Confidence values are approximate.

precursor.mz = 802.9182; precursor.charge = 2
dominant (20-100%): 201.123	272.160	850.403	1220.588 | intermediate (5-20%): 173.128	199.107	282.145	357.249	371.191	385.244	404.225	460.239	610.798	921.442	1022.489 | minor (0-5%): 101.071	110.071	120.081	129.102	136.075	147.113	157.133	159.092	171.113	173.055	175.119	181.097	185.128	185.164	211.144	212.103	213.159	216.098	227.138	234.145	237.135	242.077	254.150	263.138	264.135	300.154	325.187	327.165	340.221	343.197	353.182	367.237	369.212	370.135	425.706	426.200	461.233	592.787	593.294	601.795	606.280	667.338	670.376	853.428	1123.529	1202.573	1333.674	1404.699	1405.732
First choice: SIALPTTAPFSDQTR
Match confidence: confident
Mods: none | Chemical formula: C70H113N19O24 | Precursor mass error: +0.8 ppm | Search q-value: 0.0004 | Residues whose order the peaks leave open: S1-I2, P9-F10, S11-D12, Q13-T14
Matched peaks: b3 at 272.160, y11 at 1220.588, b2 at 201.123, y7 at 850.403, a2 at 173.128, y11²⁺ at 610.798, y8 at 921.442, y9 at 1022.489, a4 at 357.249, y3 at 404.225, b4 at 385.244, int. PTTA at 371.191, int. PTT-H2O at 282.145, int. PT at 199.107, int. IA-CO at 157.133, y10 at 1123.529, F immonium at 120.081, y7²⁺ at 425.706, int. PT-CO at 171.113, y11-H2O at 1202.573, int. PTT at 300.154, y1 at 175.119, b3-H2O at 254.150, y12²⁺ at 667.338, Q immonium at 101.071, int. IA at 185.128, y5 at 606.280, b4-H2O at 367.237, int. PT-H2O at 181.097, int. LP at 211.144, y13 at 1404.699, y12 at 1333.674, y11-H2O²⁺ at 601.795

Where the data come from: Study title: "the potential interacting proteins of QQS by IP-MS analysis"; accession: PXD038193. The specimen is from Arabidopsis thaliana. The proteins underwent trypsin digestion. Setup: LTQ, HCD.